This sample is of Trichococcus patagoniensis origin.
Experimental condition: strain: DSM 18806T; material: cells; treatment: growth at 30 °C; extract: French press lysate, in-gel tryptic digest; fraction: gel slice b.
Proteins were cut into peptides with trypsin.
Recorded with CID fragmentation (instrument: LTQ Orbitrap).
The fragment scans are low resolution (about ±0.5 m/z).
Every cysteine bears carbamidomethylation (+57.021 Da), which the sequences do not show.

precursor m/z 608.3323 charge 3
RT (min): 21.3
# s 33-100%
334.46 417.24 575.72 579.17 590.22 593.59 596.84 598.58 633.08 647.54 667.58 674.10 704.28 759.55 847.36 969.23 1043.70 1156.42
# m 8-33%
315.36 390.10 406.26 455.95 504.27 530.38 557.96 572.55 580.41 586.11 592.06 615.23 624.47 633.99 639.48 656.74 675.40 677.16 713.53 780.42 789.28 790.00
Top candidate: VRYAPSPTGNLHIGNAR
Confidence: good
Lower-ranked matches: nothing close
Modifications: none; Intensity explained: 34%; Protein match: Glutamate--tRNA ligase (gltX, A0A2T5IJI4); Protein positions: 7-23; Neutral mass: 1821.975 Da; Stretches of unproven order: V1-N10, G14-N15, A16-R17
Peaks accounted for: 334.46 y6²⁺, 417.24 y4, 530.38 y5, 575.72 y11²⁺ or y16³⁺, 579.17 b11²⁺, 647.54 b12²⁺, 667.58 y13²⁺ or y6, 704.28 b13²⁺, 780.42 y7, 789.28 b15²⁺, 1043.70 b10